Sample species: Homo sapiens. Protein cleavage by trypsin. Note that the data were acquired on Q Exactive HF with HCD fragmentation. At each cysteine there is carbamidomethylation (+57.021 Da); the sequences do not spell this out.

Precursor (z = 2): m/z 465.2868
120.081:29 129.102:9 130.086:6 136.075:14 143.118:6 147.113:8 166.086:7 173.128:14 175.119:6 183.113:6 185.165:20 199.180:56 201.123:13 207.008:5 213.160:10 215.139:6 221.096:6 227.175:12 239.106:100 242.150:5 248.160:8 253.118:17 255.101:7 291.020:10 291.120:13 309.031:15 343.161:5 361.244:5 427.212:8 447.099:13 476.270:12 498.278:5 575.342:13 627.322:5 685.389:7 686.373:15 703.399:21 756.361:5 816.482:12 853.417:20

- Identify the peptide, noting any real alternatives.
  * LLQVDLTK (99%)

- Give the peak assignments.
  {"129.102": "y1-H2O", "130.086": "y1-NH3", "147.113": "y1", "199.180": "a2", "227.175": "b2", "248.160": "y2", "343.161": "internal QVD", "361.244": "y3", "476.270": "y4", "575.342": "y5", "685.389": "y6-H2O", "686.373": "y6-NH3", "703.399": "y6", "816.482": "y7"}

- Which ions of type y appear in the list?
  y1, y2, y3, y4, y5, y6 and y7.

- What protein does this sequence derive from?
  cAMP-dependent protein kinase catalytic subunit alpha (PRKACA, P17612), residues 273 to 280; number of other genes with the same peptide: 2.

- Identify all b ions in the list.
  b2.